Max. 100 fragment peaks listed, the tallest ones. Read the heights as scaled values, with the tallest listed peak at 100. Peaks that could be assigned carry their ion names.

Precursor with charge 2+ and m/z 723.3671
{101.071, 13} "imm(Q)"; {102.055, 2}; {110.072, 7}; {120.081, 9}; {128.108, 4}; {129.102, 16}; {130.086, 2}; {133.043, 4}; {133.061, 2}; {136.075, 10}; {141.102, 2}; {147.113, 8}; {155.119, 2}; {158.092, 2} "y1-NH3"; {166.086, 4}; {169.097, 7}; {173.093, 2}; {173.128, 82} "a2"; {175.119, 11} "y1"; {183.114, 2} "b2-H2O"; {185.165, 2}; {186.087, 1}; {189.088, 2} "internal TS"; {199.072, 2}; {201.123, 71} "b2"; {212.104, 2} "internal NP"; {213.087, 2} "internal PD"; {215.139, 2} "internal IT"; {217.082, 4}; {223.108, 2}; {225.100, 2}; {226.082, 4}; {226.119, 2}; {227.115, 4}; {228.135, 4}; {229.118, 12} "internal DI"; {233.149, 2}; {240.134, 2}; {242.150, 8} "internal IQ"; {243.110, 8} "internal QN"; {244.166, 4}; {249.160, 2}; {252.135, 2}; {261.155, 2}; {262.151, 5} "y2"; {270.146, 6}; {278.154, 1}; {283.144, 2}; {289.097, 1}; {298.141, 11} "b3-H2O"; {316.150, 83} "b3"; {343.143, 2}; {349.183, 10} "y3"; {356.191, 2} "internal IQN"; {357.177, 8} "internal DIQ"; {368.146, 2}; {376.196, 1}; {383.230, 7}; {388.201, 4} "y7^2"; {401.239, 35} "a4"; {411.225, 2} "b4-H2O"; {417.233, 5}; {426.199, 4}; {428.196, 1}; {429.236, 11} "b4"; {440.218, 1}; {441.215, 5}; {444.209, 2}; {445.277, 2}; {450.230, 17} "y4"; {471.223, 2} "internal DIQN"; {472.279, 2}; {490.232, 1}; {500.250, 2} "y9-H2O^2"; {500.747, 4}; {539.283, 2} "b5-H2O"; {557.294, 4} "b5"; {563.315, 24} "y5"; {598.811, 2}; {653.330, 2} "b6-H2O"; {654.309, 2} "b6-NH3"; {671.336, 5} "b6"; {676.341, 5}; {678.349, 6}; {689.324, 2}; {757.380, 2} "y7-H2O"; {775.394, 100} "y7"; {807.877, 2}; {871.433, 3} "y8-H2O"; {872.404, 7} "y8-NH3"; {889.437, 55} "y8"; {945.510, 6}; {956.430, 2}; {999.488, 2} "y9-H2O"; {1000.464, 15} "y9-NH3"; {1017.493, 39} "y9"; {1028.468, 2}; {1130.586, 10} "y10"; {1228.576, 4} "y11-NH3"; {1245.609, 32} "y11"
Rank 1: TVDIQNPDITSSR
Estimated probability: 99%
Modifications: none
Precursor mass error: +2.7 ppm
Source protein: Actin nucleation-promoting factor WAS (WAS, P42768)
Residues: 199-211
Taxon: Homo sapiens
Precursor neutral mass: 1444.720 Da
Order not shown by the fragments: T1-V2, P7-D8

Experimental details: The sample under study is from Homo sapiens. Sample details: material: peripheral blood mononuclear cell nuclear extract; treatment: none (nuclear proteome); extract: nuclear extract, FASP digest; method: label-free, UPS2 spike-in. Frag. method: HCD.